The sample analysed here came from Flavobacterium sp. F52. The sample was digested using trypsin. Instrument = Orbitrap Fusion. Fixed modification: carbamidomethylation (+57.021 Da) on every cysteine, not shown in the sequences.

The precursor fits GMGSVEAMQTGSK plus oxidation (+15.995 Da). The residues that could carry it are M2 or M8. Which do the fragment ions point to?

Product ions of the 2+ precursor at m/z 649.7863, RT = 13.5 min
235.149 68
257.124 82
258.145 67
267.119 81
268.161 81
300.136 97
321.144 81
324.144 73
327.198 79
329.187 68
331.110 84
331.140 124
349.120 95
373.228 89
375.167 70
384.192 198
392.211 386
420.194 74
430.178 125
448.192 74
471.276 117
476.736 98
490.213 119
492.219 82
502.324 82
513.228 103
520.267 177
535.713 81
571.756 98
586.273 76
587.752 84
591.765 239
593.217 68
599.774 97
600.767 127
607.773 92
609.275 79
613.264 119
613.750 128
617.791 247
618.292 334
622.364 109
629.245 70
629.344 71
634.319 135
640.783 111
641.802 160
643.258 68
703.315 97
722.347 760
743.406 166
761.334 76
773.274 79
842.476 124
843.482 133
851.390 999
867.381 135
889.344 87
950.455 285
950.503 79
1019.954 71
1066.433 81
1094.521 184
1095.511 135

The modification is on M2: GM(ox)GSVEAMQTGSK. The evidence from y7 at 722.347, y8 at 851.390 and y9 at 950.455 fits M2 and not M8.

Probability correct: 99%
Fragment assignments:
331.110	b4-H2O
331.140	int AMQ
349.120	b4
392.211	y4
430.178	b5-H2O
448.192	b5
513.228	b6-CH4SO
520.267	y5
617.791	prec-CH4SO^2+
618.292	prec-CH4SO^2+ isotope
640.783	prec-H2O^2+
722.347	y7
851.390	y8
889.344	b9-H2O
950.455	y9
1094.521	y11